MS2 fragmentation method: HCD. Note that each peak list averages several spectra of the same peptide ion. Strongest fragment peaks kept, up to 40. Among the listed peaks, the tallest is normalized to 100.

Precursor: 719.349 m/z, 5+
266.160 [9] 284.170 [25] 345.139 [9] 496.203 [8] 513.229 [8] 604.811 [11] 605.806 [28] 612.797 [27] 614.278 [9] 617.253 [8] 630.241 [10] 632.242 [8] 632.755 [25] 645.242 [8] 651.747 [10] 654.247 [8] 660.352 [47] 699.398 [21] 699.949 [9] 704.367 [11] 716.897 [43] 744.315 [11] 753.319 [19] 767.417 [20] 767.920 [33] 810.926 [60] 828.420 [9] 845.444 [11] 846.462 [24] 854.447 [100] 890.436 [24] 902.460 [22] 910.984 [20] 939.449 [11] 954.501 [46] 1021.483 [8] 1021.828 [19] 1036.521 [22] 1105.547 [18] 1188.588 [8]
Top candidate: SQESVTEQDSKDSTYSLSSTLTLSKADYEKHK, probability 0.90
Modifications: none | Elemental formula: C151H242N40O61 | Calculated monoisotopic mass: 3591.7064 Da | Stretches of unproven order: S1-E3, S4-V5, T6-Y15, T22-L23, S24-K25, A26-D27, Y28-K30, H31-K32
Explained peaks: 266.160 [y2-H2O], 284.170 [y2], 345.139 [b3], 513.229 [b5-H2O], 614.278 [b6-H2O], 660.352 [y11++], 704.367 [y5], 716.897 [y12++], 744.315 [b7-NH3], 753.319 [b14-NH3++], 767.417 [y13++], 767.920 [y13++ 13C], 810.926 [y14++], 845.444 [y15-H2O++], 854.447 [y15++], 890.436 [y7], 902.460 [y16-NH3++], 910.984 [y16++], 954.501 [y17++], 1021.483 [y27+++], 1021.828 [y27+++ 13C], 1105.547 [y9]